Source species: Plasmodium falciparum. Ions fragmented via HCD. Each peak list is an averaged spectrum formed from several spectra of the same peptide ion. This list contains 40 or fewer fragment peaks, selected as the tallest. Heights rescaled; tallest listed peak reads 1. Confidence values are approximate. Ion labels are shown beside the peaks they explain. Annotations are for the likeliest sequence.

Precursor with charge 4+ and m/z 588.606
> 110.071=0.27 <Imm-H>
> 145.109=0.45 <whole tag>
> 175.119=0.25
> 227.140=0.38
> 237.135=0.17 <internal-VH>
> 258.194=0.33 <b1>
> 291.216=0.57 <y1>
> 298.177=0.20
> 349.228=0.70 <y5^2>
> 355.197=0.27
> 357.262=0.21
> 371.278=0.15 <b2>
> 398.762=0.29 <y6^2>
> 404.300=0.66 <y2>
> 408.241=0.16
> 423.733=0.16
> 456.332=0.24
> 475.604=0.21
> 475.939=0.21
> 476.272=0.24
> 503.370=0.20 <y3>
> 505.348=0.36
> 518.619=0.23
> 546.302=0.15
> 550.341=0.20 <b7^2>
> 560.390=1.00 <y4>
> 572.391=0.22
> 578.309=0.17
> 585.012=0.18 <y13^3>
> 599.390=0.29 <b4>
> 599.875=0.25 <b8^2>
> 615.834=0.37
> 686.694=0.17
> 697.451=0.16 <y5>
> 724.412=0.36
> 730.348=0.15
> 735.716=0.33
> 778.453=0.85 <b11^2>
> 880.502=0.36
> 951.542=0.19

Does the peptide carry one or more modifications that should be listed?
Yes, it is modified: an iTRAQ 4-plex tag on the N-terminus, an iTRAQ 4-plex tag on K6 and an iTRAQ 4-plex tag on K17.

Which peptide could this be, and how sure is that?
(itraq4)-IIIDNK(itraq4)NVLEDVHGVLK(itraq4)
Probability: 0.99

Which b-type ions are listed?
b1, b2, b4, b7, b8 and b11.

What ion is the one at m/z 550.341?
You are looking at b7^2 at m/z 550.341, which corresponds to the first 7 residues (IIIDNKN), charge 2+.

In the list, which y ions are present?
y1, y2, y3, y4, y5, y6 and y13.